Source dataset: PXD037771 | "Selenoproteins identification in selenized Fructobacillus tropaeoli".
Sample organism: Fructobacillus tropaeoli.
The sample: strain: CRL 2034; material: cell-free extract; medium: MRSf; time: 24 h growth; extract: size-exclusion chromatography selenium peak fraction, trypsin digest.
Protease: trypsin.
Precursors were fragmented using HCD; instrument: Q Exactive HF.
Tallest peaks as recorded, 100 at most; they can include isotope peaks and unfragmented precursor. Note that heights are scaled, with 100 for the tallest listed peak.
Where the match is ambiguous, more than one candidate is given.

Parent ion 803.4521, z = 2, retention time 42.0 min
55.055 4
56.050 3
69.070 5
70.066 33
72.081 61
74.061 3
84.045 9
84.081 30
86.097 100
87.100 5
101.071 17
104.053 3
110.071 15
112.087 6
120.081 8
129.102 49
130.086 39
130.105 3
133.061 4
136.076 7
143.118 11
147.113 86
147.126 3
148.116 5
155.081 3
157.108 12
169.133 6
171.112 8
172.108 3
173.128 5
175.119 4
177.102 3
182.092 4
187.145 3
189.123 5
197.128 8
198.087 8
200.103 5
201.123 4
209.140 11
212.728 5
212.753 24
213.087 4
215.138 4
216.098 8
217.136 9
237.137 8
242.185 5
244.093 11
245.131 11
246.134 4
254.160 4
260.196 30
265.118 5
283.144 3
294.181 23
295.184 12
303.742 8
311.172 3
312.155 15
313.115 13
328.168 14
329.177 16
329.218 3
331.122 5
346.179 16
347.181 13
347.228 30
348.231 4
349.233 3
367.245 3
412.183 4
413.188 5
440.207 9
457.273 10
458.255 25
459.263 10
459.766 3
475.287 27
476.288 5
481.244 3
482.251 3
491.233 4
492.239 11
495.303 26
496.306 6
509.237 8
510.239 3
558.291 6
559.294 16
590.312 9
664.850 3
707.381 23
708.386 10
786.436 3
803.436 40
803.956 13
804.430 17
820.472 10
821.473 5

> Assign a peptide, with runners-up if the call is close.
RPLQPDLPVDQSIK
Match probability: 99%

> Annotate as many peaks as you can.
147.113,y1
260.196,y2
347.228,y3
475.287,y4
590.312,y5
786.436,y7
254.160,b2
367.245,b3
495.303,b4
707.381,b6
820.472,b7
129.102,y1-18
130.086,y1-17
242.185,y2-18
329.218,y3-18
457.273,y4-18
458.255,y4-17
237.137,b2-17
664.850,b12-18^2
169.133,internal PV-28
173.128,internal SI-28
197.128,internal PV
198.087,internal QS-18
201.123,internal SI
213.087,internal PD
216.098,internal QS
244.093,internal DQ
312.155,internal PVD
313.115,internal DQS-18
331.122,internal DQS
70.066,P immonium
72.081,V immonium
84.045,Q-17 immonium
84.081,K-17 immonium
86.097,L/I immonium
101.071,Q immonium
112.087,R-17 immonium
87.100,L/I immonium+i
130.105,y1-18+i
148.116,y1+i
348.231,y3+i
459.263,y4-17+i
476.288,y4+i
496.306,b4+i
708.386,b6+i
821.473,b7+i

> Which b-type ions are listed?
b2, b3, b4, b6 and b7.